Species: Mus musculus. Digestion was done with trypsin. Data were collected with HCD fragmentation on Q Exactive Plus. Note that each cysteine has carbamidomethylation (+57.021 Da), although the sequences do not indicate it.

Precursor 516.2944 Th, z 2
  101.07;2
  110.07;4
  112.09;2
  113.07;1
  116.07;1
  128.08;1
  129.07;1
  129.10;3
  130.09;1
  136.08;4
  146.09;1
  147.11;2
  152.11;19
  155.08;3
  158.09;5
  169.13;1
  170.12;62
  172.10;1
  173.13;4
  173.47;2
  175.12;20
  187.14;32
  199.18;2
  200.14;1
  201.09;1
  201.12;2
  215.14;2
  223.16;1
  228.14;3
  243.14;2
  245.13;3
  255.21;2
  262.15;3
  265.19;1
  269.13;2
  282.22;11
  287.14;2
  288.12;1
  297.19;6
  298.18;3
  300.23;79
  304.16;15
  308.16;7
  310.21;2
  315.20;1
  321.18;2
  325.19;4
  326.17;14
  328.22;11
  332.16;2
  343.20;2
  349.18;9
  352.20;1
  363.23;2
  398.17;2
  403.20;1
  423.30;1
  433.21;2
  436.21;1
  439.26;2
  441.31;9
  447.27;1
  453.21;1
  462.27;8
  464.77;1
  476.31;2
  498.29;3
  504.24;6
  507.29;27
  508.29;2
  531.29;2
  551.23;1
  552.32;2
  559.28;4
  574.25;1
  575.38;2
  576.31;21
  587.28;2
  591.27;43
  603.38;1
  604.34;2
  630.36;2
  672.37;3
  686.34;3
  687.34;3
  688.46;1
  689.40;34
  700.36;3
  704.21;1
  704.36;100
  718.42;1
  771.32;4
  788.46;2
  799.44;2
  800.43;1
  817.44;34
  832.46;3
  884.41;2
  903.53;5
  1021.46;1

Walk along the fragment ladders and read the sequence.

From precursor m/z 516.2944 and charge 2+, the neutral mass comes to 1030.574 Da.

y-ion series, C-terminus onward, starting at 19.018 (water plus a proton):
y1 175.12: +156.10 = R
y2 304.16: +129.04 = E
y3 433.21: +129.05 = E
y4 504.24: +71.03 = A
y5 591.27: +87.03 = S
y6 704.36: +113.09 = L/I
y7 817.44: +113.08 = L/I
Delta mass, final y ion to intact peptide (MH+): 214.14 = a gap consistent with L/I + T

b series read N-terminus first; origin at a proton (1.007):
b 328.22: +327.21 = a gap, not read here
b 441.31: +113.09 = L/I

So far the sequence reads {214.14}LLSAEER, with masses in place of the unread parts. Read L as L or I.

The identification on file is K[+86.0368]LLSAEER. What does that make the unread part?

214.14 = K[+86.0368] (calculated 214.132)
Calculated mass 1030.566 Da; observed 1030.574 Da.

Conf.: 90%
Ion assignments:
112.09	Imm-R-NH3
158.09	y1-NH3
173.13	internal-LS-CO
175.12	y1
187.14	a1
201.09	internal-AE
201.12	internal-LS
287.14	y2-NH3
288.12	internal-SAE
300.23	a2
304.16	y2
310.21	b2-H2O
328.22	b2
423.30	b3-H2O
433.21	y3
441.31	b3
504.24	y4
574.25	y5-NH3
591.27	y5
686.34	y6-H2O
687.34	y6-NH3
704.36	y6
799.44	y7-H2O
817.44	y7